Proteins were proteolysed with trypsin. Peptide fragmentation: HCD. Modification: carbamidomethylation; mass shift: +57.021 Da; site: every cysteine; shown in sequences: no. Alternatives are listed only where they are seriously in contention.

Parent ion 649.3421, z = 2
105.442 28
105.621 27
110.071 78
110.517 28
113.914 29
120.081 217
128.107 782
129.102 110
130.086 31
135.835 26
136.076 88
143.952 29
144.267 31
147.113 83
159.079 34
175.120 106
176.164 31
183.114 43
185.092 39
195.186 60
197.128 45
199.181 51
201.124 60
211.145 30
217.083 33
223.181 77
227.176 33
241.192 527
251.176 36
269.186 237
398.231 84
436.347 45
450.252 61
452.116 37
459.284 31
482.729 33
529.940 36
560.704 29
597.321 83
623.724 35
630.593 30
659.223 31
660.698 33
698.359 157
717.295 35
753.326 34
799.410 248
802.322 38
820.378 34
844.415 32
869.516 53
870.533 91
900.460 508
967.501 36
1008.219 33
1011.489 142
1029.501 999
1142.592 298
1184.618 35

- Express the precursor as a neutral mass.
  1296.670 Da [(m/z − 1.00728) × 2].

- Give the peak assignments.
  1029.501 y8, 128.107 a1, 241.192 a2, 900.460 y7, 1142.592 y9, 799.410 y6, 269.186 b2, 120.081 imm F, 698.359 y5, 1011.489 y8-18, 175.120 y1, 398.231 b3, 597.321 y4, 450.252 y3, 251.176 b2-18

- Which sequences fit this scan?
  * (+42.01)-ILETTTFFQR (near certain)

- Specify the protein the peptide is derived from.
  UDP-glucose:glycoprotein glucosyltransferase 1 (UGGT1, Q9NYU2), residues 659 to 668.

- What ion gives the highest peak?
  The ion at m/z 1029.501 is y8, corresponding to the last 8 residues (ETTTFFQR), charge 1+.

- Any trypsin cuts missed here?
  No missed cleavages.